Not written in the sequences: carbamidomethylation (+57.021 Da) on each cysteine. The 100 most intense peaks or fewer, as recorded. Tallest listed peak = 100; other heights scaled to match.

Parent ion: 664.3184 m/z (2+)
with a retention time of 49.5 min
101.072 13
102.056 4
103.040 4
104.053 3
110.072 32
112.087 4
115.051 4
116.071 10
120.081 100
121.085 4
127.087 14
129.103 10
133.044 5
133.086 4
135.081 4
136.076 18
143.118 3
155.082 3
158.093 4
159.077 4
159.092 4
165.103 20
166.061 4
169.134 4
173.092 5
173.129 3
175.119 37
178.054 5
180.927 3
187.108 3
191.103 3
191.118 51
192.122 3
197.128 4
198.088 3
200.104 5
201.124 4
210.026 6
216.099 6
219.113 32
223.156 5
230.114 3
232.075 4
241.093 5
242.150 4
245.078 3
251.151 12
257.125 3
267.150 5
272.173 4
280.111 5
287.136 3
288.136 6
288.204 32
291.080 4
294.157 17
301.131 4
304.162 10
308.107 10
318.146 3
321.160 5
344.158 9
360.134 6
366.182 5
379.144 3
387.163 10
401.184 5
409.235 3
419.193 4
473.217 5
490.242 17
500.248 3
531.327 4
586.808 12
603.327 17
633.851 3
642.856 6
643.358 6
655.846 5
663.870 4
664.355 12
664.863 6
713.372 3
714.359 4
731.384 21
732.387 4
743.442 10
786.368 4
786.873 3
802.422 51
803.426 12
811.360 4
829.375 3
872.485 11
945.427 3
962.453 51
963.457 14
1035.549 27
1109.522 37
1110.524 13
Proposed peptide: AFFCAQLWER, secure
Error: +3.3 ppm
Matched intensity: 56%
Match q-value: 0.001
From protein: Putative dioxygenase VC_1345 (NITINOP_0952, A0A0S4KNI7)
Position in protein: 58-67
Organism: Candidatus Nitrospira
Precursor neutral mass: 1326.622 Da
Ion assignments:
175.119,y1
304.162,y2
490.242,y3
603.327,y4
731.384,y5
802.422,y6
962.453,y7
1109.522,y8
219.113,b2
366.182,b3
158.093,y1-NH3
287.136,y2-NH3
473.217,y3-NH3
713.372,y5-H2O
714.359,y5-NH3
945.427,y7-NH3
191.118,a2
200.104,internal AQ
232.075,internal CA
242.150,internal QL
280.111,internal FC-CO
308.107,internal FC
360.134,internal CAQ
379.144,internal FCA
101.072,Q immonium
102.056,E immonium
112.087,R-NH3 immonium
120.081,F immonium
133.044,C(cam) immonium
159.092,W immonium
121.085,F immonium iso1
192.122,a2 iso1
732.387,y5 iso1
803.426,y6 iso1
963.457,y7 iso1
1110.524,y8 iso1

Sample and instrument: Taxon: Candidatus Nitrospira inopinata. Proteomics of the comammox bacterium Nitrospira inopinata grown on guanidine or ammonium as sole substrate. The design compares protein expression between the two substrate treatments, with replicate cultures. Digestion of the proteins employed trypsin. The fragmentation method was HCD, and the measurements were made on Q Exactive HF.